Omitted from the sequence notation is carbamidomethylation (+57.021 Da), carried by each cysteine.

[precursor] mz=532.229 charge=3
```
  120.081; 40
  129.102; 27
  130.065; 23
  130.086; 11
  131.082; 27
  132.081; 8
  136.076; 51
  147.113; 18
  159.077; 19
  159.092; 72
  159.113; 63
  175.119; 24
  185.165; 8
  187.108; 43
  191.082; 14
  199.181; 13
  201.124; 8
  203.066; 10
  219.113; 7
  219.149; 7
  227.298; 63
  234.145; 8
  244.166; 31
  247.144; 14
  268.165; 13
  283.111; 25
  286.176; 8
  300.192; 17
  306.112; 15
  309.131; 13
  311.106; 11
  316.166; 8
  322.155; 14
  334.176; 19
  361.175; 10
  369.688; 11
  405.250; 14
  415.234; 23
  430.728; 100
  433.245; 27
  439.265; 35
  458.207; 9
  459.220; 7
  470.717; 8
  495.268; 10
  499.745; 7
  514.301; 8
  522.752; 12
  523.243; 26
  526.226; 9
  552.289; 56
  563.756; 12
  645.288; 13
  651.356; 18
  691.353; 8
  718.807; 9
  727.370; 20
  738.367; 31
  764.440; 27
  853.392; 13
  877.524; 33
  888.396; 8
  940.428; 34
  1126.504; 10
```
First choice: GTM[+15.9949]YWSDWGNHPK
Confidence in the match: 99%
Not ruled out: none
Mods: oxidation on M3 | Molecular formula: C72H95N19O21S | Cleavages seen: 10 of 12 | Source protein: Prolow-density lipoprotein receptor-related protein 1 (LRP1, Q07954) | Precursor neutral mass: 1593.665 Da
Assignments: 147.113: y1 | 244.166: y2 | 495.268: y4 | 552.289: y5 | 738.367: y6 | 369.688: y6^2+ | 853.392: y7 | 940.428: y8 | 470.717: y8^2+ | 1126.504: y9 | 563.756: y9^2+ | 645.288: y10^2+ | 718.807: y11^2+ | 159.077: b2 | 306.112: b3 | 129.102: y1-H2O | 130.086: y1-NH3 | 361.175: y6-NH3^2+ | 131.082: a2 | 526.226: precursor-H2O^3+ | 309.131: int GNH | 136.076: Imm-Y | 159.092: Imm-W

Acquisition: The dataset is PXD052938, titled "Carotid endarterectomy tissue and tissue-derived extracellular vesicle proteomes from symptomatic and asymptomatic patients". The sample was sourced from Homo sapiens. Enzymatic digestion was performed using trypsin. Setup: Orbitrap Exploris 480, HCD.